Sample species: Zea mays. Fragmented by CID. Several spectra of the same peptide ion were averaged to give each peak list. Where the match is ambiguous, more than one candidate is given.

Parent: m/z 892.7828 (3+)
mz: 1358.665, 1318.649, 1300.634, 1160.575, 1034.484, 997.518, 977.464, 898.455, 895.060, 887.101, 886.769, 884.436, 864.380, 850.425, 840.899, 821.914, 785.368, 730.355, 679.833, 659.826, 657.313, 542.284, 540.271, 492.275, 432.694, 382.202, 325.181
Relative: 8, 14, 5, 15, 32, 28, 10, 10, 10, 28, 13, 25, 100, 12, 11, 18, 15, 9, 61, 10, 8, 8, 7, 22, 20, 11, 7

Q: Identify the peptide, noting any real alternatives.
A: VGGSLQDQVLYGTPNLGLPC(cam)DPFTK (confident)

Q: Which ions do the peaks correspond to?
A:
325.181: int PNL
382.202: int PNLG
432.694: y7 2+
492.275: y4
542.284: b6
657.313: b7
679.833: y12 2+
730.355: y13 2+
785.368: b8
864.380: y7
884.436: b9
886.769: prec-H2O 3+
887.101: prec-NH3 3+
977.464: y8
997.518: b10
1034.484: y9
1160.575: b11
1300.634: b13-H2O
1318.649: b13
1358.665: y12

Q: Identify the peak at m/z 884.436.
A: m/z 884.436 is b9: the first 9 residues (VGGSLQDQV), charge 1+.

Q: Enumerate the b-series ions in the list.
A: b6, b7, b8, b9, b10, b11 and b13.

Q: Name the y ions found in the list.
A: y4, y7, y8, y9, y12 and y13.